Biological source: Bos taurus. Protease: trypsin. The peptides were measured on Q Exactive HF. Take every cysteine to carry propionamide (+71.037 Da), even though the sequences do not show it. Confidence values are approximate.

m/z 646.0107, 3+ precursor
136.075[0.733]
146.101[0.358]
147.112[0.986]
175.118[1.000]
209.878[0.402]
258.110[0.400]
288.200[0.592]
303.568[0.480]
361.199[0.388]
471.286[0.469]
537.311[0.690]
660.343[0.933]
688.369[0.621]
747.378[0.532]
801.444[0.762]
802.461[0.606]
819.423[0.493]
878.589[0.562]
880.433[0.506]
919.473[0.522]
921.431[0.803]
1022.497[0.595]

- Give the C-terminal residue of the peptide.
  Arginine (R).

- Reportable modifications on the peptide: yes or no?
  No modifications to list.

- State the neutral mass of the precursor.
  1935.010 Da, which is the difference m/z − 1.00728 multiplied by 3.

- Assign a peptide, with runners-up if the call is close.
  1. KFPSDLLLTSSSGELWR [99%]

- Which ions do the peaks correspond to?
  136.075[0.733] unassigned
146.101[0.358] unassigned
147.112[0.986] unassigned
175.118[1.000] y1
209.878[0.402] unassigned
258.110[0.400] unassigned
288.200[0.592] unassigned
303.568[0.480] unassigned
361.199[0.388] y2
471.286[0.469] unassigned
537.311[0.690] unassigned
660.343[0.933] y5
688.369[0.621] b6
747.378[0.532] y6
801.444[0.762] b7
802.461[0.606] unassigned
819.423[0.493] unassigned
878.589[0.562] unassigned
880.433[0.506] unassigned
919.473[0.522] unassigned
921.431[0.803] y8
1022.497[0.595] y9

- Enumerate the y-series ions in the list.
  y1, y2, y5, y6, y8 and y9.

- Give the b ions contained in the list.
  b6 and b7.

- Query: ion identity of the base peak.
  The peak at m/z 175.118 comes from y1, that is, the last residue (R), charge 1+.